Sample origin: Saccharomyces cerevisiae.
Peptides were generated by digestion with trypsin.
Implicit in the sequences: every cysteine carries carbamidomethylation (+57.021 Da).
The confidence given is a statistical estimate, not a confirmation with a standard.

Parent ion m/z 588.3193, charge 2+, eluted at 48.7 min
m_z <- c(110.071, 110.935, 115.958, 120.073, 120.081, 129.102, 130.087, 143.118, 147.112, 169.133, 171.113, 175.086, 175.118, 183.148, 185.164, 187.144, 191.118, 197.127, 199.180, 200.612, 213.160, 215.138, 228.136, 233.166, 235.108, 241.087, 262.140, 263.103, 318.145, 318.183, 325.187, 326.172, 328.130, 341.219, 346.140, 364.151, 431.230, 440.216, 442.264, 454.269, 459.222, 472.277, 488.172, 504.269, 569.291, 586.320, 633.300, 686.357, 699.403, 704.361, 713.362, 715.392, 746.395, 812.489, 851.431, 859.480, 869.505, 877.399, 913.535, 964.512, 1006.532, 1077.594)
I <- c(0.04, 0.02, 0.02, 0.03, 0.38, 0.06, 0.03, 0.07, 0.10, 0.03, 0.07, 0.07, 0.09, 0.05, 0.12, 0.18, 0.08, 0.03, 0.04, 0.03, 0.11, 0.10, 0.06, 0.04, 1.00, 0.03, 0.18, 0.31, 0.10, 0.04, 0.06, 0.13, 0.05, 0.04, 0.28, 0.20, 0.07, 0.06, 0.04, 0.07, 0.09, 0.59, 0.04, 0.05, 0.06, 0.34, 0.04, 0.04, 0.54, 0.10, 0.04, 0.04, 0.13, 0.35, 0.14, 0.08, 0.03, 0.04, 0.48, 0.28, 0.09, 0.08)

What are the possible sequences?
  DFTLLNPLDK (firm, 99%)

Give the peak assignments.
120.081 imm(F) | 129.102 y(1)-18 | 130.087 y(1)-17 | 147.112 y(1) | 187.144 int TL-28 | 197.127 int TL-18 | 215.138 int TL | 228.136 int LN | 235.108 a(2) | 262.140 y(2) | 263.103 b(2) | 325.187 int LNP | 326.172 int PLD | 341.219 int LLN | 346.140 b(3)-18 | 364.151 b(3) | 440.216 int NPLD | 442.264 int TLLN | 454.269 y(4)-18 | 459.222 b(4)-18 | 472.277 y(4) | 569.291 y(5)-17 | 586.320 y(5) | 686.357 b(6)-18 | 699.403 y(6) | 704.361 b(6) | 812.489 y(7) | 913.535 y(8)

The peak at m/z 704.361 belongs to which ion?
m/z 704.361 = b(6); the first 6 residues (DFTLLN), charge 1+.

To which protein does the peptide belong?
Leu/Val/Ile amino-acid permease (BAP2, P38084), residues 560 to 569.